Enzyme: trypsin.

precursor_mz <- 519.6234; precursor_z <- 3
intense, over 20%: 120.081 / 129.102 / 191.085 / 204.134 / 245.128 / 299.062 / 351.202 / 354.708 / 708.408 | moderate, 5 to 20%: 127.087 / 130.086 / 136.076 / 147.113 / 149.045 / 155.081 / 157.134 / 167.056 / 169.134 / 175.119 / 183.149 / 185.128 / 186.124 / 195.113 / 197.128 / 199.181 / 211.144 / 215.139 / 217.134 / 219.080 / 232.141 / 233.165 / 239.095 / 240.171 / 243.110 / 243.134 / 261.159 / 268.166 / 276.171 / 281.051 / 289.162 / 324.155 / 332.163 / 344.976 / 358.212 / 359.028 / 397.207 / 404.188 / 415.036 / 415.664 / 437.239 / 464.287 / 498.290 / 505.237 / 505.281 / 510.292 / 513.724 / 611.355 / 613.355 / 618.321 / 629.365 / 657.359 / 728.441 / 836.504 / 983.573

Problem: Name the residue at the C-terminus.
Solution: Lysine, K.

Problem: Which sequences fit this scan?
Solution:
1. M[+15.9949]ALELFKPFIFGK - 99%

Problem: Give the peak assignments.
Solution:
* 129.102 = y1-H2O
* 708.408 = y6
* 351.202 = y3
* 120.081 = imm(F)
* 204.134 = y2
* 354.708 = y6²⁺
* 191.085 = a2
* 358.212 = internal-PFI
* 464.287 = y4
* 147.113 = y1
* 611.355 = y5
* 510.292 = b5-CH4SO
* 219.080 = b2
* 836.504 = y7
* 130.086 = y1-NH3
* 397.207 = b4-CH4SO
* 268.166 = b3-CH4SO
* 983.573 = y8
* 657.359 = b6-CH4SO
* 332.163 = b3
* 498.290 = prec-CH4SO³⁺
* 155.081 = b2-CH4SO
* 186.124 = y2-H2O
* 613.355 = y10²⁺
* 505.281 = internal-PFIF

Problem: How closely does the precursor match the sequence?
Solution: Taking 519.6230 as the calculated m/z, the error equals +0.7 ppm.

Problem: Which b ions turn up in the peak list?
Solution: b2 and b3.

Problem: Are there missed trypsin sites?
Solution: There are none.